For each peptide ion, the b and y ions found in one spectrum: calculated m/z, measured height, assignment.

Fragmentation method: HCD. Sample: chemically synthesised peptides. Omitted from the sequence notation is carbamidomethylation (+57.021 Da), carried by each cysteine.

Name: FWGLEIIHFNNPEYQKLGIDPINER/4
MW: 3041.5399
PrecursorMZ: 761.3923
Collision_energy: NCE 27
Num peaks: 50
175.119 3 y1
304.162 1 y2
314.674 2 y5^2
334.155 57 b2
372.188 1 y6^2
391.176 14 b3
418.204 1 y3
498.769 1 b8^2
504.261 2 b4
513.783 1 y9^2
531.289 1 y4
557.962 6 y14^3
572.303 1 b9^2
577.830 4 y10^2
595.976 1 y15^3
628.341 33 y5
641.859 2 y11^2
686.346 2 b11^2
723.391 6 y12^2
728.699 6 y18^3
729.706 1 b18^3
743.368 8 y6
746.387 1 b6
766.394 4 y19^3
767.400 1 b19^3
787.912 1 y13^2
799.394 1 b13^2
804.089 6 y20^3
836.439 10 y14^2
847.103 12 y21^3
856.452 3 y7
859.471 1 b7
884.798 7 y22^3
893.460 2 y15^2
903.805 100 y23^3
913.474 17 y8
950.482 4 y16^2
965.831 11 y24^3
996.530 1 b8
1024.016 6 y17^2
1026.558 9 y9
1092.545 8 y18^2
1094.055 2 b18^2
1149.087 2 y19^2
1150.597 1 b19^2
1154.653 2 y10
1205.629 1 y20^2
1257.641 1 b10
1282.711 1 y11
1371.684 1 b11

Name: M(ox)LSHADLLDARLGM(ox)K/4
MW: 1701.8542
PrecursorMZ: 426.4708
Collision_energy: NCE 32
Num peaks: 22
147.113 19 y1
261.127 3 b2
294.148 1 y2
336.145 4 b6^2
346.200 100 y6^2
351.170 3 y3
403.713 28 y7^2
452.575 9 y12^3
460.255 36 y8^2
464.254 6 y4
481.586 13 y13^3
516.797 12 y9^2
519.280 4 y14^3
574.311 18 y10^2
609.829 10 y11^2
620.355 2 y5
671.282 5 b6
691.392 5 y6
721.875 1 y13^2
784.366 5 b7
806.419 12 y7
919.503 5 y8

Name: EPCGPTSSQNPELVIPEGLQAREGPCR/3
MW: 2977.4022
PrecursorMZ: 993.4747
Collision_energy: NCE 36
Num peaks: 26
175.119 16 y1
227.103 31 b2
387.133 3 b3
432.202 4 y3
487.235 2 y8^2
489.224 40 y4
572.288 35 y10^2
618.266 8 y5
636.809 3 y11^2
685.336 100 y12^2
741.878 40 y13^2
791.412 19 y14^2
847.954 23 y15^2
912.475 8 y16^2
961.002 96 y17^2
1018.023 27 y18^2
1082.052 13 y19^2
1125.568 27 y20^2
1143.569 6 y10
1169.084 21 y21^2
1219.608 6 y22^2
1268.135 9 y23^2
1296.645 11 y24^2
1369.664 17 y12
1376.661 6 y25^2
1482.748 3 y13

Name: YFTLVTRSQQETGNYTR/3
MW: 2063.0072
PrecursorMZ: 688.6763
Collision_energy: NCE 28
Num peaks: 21
175.119 3 y1
276.167 1 y2
311.139 16 b2
356.175 1 y6^2
412.187 9 b3
439.230 1 y3
525.271 1 b4
553.273 1 y4
610.294 5 y5
624.339 1 b5
670.321 5 y11^2
677.344 2 b11^2
711.342 7 y6
720.845 30 y12^2
770.379 51 y13^2
826.921 32 y14^2
840.385 4 y7
877.445 100 y15^2
950.979 12 y16^2
968.443 3 y8
1183.534 1 y10

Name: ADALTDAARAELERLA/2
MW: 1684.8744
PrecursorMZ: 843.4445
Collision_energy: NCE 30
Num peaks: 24
187.071 1 b2
203.139 1 y2
258.108 7 b3
359.240 6 y3
371.193 2 b4
472.240 1 b5
488.283 1 y4
514.796 2 y9^2
543.265 1 b11^2
550.315 44 y10^2
587.267 1 b6
601.367 7 y5
607.828 3 y11^2
714.894 4 y13^2
730.409 1 y6
742.379 19 b14^2
750.412 100 y14^2
798.921 6 b15^2
801.446 4 y7
807.926 14 y15^2
885.442 2 b9
1085.522 4 b11
1198.606 2 b12
1327.649 4 b13

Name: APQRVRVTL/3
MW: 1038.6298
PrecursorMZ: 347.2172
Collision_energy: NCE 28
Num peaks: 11
132.102 5 y1
169.097 1 b2
233.150 2 y2
354.717 2 b6^2
372.248 2 y6^2
436.277 28 y7^2
454.775 2 b8^2
484.804 100 y8^2
488.319 1 y4
552.325 1 b5
587.388 2 y5

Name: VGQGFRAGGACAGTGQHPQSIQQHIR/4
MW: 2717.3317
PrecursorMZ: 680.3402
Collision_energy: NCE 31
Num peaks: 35
157.097 10 b2
175.119 4 y1
285.156 8 b3
288.203 2 y2
342.177 2 b4
425.262 2 y3
451.236 1 b10^2
529.610 2 y14^3
531.251 4 b11^2
553.289 4 y15^3
553.807 18 y9^2
606.632 10 y16^3
622.336 9 y10^2
649.318 1 y18^3
679.994 2 b21^3
714.876 11 y12^2
716.384 2 b7
744.038 5 y21^3
765.400 13 y13^2
773.405 2 b8
793.061 10 y22^3
793.911 58 y14^2
812.068 77 y23^3
829.430 42 y15^2
830.427 21 b9
848.747 4 b25^3
854.755 28 y24^3
873.762 100 y25^3
881.495 5 y7
901.464 19 b10
909.445 12 y16^2
1037.503 2 y20^2
1061.495 2 b11
1106.607 23 y9
1243.665 2 y10

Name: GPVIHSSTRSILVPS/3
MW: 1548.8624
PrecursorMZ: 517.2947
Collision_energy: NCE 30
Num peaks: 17
106.050 2 y1
155.081 4 b2
203.103 100 y2
254.150 11 b3
302.171 1 y3
367.234 3 b4
468.257 2 b9^2
504.293 7 b5
511.773 14 b10^2
568.315 35 b11^2
591.325 1 b6
592.325 2 y11^2
624.857 97 b12^2
674.391 48 b13^2
1022.538 1 b10
1135.622 2 b11
1248.706 5 b12

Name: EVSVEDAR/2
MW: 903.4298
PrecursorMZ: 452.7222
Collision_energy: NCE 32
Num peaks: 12
175.119 12 y1
229.118 11 b2
246.156 46 y2
295.151 3 y5^2
316.150 2 b3
338.667 1 y6^2
361.183 23 y3
388.201 2 y7^2
490.226 87 y4
589.294 22 y5
676.326 100 y6
775.394 2 y7